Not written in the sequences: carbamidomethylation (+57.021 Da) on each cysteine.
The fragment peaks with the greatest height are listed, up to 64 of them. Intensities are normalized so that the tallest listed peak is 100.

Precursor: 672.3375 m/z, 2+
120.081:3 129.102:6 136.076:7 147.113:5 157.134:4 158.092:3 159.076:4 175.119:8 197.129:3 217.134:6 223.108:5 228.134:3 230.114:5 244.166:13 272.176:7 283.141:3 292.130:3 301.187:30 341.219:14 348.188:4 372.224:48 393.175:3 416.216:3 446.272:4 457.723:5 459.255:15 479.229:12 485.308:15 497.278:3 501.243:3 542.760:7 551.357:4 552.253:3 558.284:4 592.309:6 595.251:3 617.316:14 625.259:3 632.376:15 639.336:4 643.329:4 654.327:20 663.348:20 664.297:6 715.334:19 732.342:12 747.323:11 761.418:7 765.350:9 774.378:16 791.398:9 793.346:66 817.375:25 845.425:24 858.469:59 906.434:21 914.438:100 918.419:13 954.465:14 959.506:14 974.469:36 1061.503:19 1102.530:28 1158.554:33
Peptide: AAVQELDQQWR
Estimated confidence: 0.99
Elemental formula: C58H90N18O19
Precursor mass error: -1.9 ppm
Matched intensity: 16%
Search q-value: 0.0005
Stretches of unproven order: A1-V3, Q8-W10
Marked peaks:
* 974.469 = y7
* 1102.530 = y8
* 845.425 = y6
* 617.316 = y4
* 479.229 = y7-NH3++
* 732.342 = y5
* 175.119 = y1
* 542.760 = y8-H2O++
* 158.092 = y1-NH3
Further peaks fit a co-eluting peptide: NRETYEIM(ox)TPESVGLTR [z=3] - y4 446.272, b4 501.243, y6 632.376, y7 761.418, b6 793.346, y8 858.469, b7 906.434

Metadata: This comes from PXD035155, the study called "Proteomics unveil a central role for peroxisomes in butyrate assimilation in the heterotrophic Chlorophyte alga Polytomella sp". Sample organism: Polytomella sp. SAG 198.80. Conditions of this sample: strain: SAG 198.80; material: cells; medium: HBP medium with butyrate (1 gC/L); time: exponential growth phase. Digestion was done with trypsin. The experiment used Q Exactive HF as its mass spectrometer.